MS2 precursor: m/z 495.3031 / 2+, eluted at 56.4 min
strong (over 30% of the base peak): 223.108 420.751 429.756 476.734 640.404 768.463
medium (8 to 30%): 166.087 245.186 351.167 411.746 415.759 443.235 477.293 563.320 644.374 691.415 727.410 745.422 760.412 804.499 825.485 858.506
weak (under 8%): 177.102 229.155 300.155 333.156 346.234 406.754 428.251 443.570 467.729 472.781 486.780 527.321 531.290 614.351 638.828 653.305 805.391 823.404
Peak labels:
420.751  b8-H2O++
429.756  b8++
858.506  b8+
745.422  b7+
644.374  b6+
727.410  b7-H2O+
245.186  y2+
531.290  b5+
346.234  y3+
Likeliest peptide: TRSSVLTLI - very high
PTMs: none; Precursor mass error: -0.0 ppm; Share of listed intensity explained: 34%; Stretches of unproven order: T1-V5
Probable second peptide in the scan: GEIKVLQGF, 2+, precursor 495.78. Ions: y1+ 166.087, y2+ 223.108, b3+ 300.155, y3+ 351.167, b4+ 428.251, b5+ 527.321, y5+ 563.320, b6+ 640.404, y6+ 691.415, b7+ 768.463, y7+ 804.499, b8+ 825.485

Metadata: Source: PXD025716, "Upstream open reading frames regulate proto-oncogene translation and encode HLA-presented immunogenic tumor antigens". The sample was taken from Homo sapiens. Sample details: material: CD34-enriched hematopoietic progenitor cells from mobilized blood; clinical group: benign (no hematological malignancy); extract: HLA class I peptides (W6/32 immunoaffinity); method: nano-LC-MS/MS, Orbitrap Fusion Lumos, CID, positive. No protease digestion was performed before the peptides were measured. Fragmentation type: CID.